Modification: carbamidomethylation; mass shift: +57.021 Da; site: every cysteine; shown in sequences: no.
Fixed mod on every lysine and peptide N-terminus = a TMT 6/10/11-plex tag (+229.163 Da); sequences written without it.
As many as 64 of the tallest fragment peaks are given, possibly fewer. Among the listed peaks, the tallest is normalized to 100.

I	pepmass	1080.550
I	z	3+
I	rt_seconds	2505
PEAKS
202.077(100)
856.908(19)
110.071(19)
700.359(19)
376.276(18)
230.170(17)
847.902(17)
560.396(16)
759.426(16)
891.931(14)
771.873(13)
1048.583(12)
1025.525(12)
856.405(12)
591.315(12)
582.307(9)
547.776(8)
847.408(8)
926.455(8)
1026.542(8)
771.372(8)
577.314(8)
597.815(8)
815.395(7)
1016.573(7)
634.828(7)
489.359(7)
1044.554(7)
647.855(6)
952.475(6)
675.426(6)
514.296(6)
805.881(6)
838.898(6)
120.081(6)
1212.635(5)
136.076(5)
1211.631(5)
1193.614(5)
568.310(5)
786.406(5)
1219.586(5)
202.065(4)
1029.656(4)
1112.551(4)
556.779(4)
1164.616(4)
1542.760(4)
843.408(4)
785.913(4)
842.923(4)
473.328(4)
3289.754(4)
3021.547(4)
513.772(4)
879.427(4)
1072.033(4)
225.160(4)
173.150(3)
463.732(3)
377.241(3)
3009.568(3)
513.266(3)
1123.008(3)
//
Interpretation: GDIMIPTSHIFEGTADNYPFEN[+0.9840]ALK
Reliability: 90%
Calculated monoisotopic mass: 3238.6262 Da
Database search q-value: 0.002
Precursor neutral mass: 3238.628 Da
Order not fixed by the main ion series: G1-I5, P6-S8, F11-E12, G13-N17, P19-E21
Annotation:
- 110.07: Imm-H
- 120.08: Imm-F
- 136.08: Imm-Y
- 230.17: cleaved tag
- 376.28: y1
- 489.36: y2
- 560.40: y3
- 582.31: b9-H2O 2+
- 591.32: b9 2+
- 597.82: y8-NH3 2+
- 647.86: b10 2+
- 675.43: y4
- 759.43: b5
- 785.91: b12 2+
- 1026.54: b8-H2O
- 1044.55: b8
- 1048.58: y7
- 1211.63: y8
- 1212.64: y8 isotope

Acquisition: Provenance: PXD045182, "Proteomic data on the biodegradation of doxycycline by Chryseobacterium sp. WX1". Species sampled: Chryseobacterium sp. P567. A doxycycline-degrading bacterium, Chryseobacterium sp. WX1, was studied to understand the molecular basis of doxycycline degradation. Cells were grown in triplicate in degradation medium with or without doxycycline (50 mg/L) for 24 h, and proteomes were compared by TMT-labelled quantitative proteomics, with the pooled TMT sample fractionated into 14 runs. Recorded for this sample: strain: WX1; material: cells; time: 24 h; medium: doxycycline degradation medium. The protease here was trypsin. Acquisition: HCD on Orbitrap Exploris 480.